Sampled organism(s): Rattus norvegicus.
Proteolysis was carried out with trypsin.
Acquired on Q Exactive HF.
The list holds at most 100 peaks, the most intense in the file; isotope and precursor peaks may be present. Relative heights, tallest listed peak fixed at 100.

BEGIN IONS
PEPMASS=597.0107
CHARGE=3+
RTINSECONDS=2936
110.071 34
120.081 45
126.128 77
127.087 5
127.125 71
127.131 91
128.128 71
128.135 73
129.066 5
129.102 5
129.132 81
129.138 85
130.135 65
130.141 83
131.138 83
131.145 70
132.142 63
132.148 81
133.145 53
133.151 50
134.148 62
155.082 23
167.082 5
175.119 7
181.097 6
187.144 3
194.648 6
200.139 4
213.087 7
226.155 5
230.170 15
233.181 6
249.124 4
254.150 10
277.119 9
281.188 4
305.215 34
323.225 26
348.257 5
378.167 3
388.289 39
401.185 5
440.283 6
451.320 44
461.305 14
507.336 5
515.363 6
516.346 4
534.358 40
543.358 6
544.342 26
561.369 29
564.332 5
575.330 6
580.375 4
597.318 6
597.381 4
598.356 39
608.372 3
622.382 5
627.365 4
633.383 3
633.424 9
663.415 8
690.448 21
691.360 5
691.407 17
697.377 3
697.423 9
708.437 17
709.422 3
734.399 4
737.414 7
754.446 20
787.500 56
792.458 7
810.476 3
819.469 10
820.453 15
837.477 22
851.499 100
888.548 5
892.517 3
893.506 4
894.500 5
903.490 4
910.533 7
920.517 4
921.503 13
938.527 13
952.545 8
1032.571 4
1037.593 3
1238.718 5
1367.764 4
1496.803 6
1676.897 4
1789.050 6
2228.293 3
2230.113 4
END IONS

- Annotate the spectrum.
  120.081 = immonium F | 126.128 = reporter | 127.087 = int. PG-CO | 127.125 = reporter | 127.131 = reporter | 128.128 = reporter | 128.135 = reporter | 129.132 = reporter | 129.138 = reporter | 130.135 = reporter | 130.141 = reporter | 131.138 = reporter | 131.145 = reporter | 132.142 = reporter | 132.148 = reporter | 133.145 = reporter | 133.151 = reporter | 134.148 = reporter | 155.082 = int. PG | 249.124 = int. FE-CO | 254.150 = int. PGV | 277.119 = int. FE | 281.188 = b(2)²⁺ | 305.215 = whole tag | 378.167 = int. FET | 401.185 = int. PGVM[Oxidation] | 451.320 = y(1) | 534.358 = y(2)-CH4SO | 543.358 = b(2)-H2O | 544.342 = b(2)-NH3 | 561.369 = b(2) | 580.375 = int. K[TMTpro]F | 633.424 = y(3)-CH4SO | 690.448 = y(4)-CH4SO | 691.407 = b(3)-NH3 | 697.423 = y(3) | 708.437 = b(3) | 709.422 = int. K[TMTpro]FE | 737.414 = y(4)-NH3 | 754.446 = y(4) | 787.500 = y(5)-CH4SO | 819.469 = b(4)-H2O | 820.453 = b(4)-NH3 | 837.477 = b(4) | 851.499 = y(5) | 888.548 = y(6)-CH4SO | 910.533 = a(5) | 920.517 = b(5)-H2O | 921.503 = b(5)-NH3 | 938.527 = b(5) | 952.545 = y(6)

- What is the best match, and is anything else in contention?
  QK[TMTpro]FETPGVM[Oxidation]K[TMTpro], probability 99%

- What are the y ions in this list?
  y1, y3, y4, y5 and y6.

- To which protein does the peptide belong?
  2-oxoglutarate dehydrogenase-like, mitochondrial (Ogdhl, D3ZQD3), residues 223 to 232.